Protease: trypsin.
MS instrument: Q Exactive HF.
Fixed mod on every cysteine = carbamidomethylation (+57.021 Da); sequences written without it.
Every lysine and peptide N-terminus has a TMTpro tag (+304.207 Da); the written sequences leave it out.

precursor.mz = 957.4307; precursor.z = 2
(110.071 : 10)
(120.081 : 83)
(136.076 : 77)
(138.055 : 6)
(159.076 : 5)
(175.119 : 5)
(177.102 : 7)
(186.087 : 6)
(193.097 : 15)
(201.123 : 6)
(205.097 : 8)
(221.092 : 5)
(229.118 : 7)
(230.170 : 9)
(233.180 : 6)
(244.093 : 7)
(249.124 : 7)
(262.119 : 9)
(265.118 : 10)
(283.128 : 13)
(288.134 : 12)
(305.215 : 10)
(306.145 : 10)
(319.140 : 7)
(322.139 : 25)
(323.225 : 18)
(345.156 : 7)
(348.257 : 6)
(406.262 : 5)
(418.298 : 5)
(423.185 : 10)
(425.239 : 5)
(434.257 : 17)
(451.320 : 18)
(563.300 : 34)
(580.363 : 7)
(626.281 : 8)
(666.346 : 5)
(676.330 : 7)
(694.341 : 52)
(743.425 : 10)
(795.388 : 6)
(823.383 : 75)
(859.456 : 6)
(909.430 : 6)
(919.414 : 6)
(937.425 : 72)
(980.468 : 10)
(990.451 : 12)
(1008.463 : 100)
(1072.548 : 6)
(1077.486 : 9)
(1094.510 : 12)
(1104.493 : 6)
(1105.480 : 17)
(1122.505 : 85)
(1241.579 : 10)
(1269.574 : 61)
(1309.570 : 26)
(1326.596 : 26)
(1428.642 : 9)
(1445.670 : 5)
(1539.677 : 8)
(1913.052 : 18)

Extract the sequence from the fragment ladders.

A precursor at m/z 957.4307 with charge 2+ means a neutral mass of 1912.847 Da.

Here is the b series, read from the N-terminus and starting from a proton (1.007):
b1 434.257: +433.250 = E with the terminal +304.21
b2 563.300: +129.043 = E
b3 694.341: +131.041 = M
b4 823.383: +129.042 = E
b5 937.425: +114.042 = N
b6 1008.463: +71.038 = A
b7 1122.505: +114.042 = N
b8 1269.574: +147.069 = F
b9 1326.596: +57.022 = G
Taking water and the last b ion from MH+ leaves 569.25 = an unresolved gap

Sequence with mass gaps: EEMENANFG{569.25}.

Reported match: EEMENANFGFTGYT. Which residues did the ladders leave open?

569.25: FTGYT, 569.249 by calculation
The whole peptide comes to 1912.847 Da, against 1912.847 measured.

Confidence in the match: high, 99%
Peak assignments:
- 120.081: Imm-F
- 136.076: Imm-Y
- 159.076: int(TG)
- 177.102: int(FG-CO)
- 186.087: int(NA)
- 193.097: int(GY-CO)
- 205.097: int(FG)
- 221.092: int(GY)
- 244.093: int(EN)
- 249.124: int(FT)
- 262.119: int(NF)
- 265.118: y2-H2O
- 283.128: y2
- 288.134: int(GFT-H2O)
- 305.215: cleaved tag
- 306.145: int(GFT)
- 319.140: int(NFG)
- 322.139: y3-H2O
- 406.262: a1
- 423.185: y4-H2O
- 434.257: b1
- 563.300: b2
- 666.346: a3
- 676.330: b3-H2O
- 694.341: b3
- 795.388: a4
- 823.383: b4
- 909.430: a5
- 919.414: b5-H2O
- 937.425: b5
- 980.468: a6
- 990.451: b6-H2O
- 1008.463: b6
- 1094.510: a7
- 1104.493: b7-H2O
- 1105.480: b7-NH3
- 1122.505: b7
- 1241.579: a8
- 1269.574: b8
- 1309.570: b9-NH3
- 1326.596: b9